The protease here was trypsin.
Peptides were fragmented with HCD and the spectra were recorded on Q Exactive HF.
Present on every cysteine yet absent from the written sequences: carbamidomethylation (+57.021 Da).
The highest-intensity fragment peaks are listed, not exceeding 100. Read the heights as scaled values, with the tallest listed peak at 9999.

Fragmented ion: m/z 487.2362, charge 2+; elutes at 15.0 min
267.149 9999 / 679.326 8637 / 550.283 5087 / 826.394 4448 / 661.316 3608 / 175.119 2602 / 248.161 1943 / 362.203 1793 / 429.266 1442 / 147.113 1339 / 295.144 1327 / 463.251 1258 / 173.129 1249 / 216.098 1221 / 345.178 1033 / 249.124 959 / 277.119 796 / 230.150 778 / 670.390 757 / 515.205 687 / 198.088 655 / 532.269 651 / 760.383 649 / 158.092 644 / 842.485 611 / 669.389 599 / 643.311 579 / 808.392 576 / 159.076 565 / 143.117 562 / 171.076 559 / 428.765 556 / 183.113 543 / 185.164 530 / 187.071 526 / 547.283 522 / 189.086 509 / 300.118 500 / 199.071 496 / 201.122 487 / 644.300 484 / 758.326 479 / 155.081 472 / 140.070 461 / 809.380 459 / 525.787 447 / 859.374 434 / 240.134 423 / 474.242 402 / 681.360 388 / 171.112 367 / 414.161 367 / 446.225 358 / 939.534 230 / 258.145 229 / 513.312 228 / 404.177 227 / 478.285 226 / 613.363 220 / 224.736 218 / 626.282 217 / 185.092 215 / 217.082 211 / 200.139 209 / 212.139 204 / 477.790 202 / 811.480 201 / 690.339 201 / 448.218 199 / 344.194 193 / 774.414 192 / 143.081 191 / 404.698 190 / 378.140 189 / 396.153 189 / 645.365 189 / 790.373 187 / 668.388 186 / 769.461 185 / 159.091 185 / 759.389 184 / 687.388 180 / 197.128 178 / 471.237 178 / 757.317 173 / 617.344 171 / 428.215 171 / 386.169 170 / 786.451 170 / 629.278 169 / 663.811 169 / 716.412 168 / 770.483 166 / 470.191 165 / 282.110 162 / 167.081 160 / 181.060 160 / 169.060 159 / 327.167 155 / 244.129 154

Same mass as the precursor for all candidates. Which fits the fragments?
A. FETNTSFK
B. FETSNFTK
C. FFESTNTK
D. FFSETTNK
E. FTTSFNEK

Selected: C, FFESTNTK. Matched b and y ions stand at 3 for A, 4 for B, 8 for C, 6 for D and 3 for E.

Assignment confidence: very strong, 99%
Interpreted peaks:
a2 267.15
y6 679.33
y5 550.28
y7 826.39
y6-18 661.32
y2 248.16
y3 362.20
y1 147.11
b2 295.14
y4 463.25
int. TN 216.10
y3-17 345.18
int. FE-28 249.12
int. FE 277.12
y2-18 230.15
int. TN-18 198.09
y5-18 532.27
int. ST-18 171.08
int. ST 189.09
int. ES-18 199.07
y4-17 446.23
int. STNT 404.18
int. ES 217.08
y3-18 344.19
y7-18^2 404.70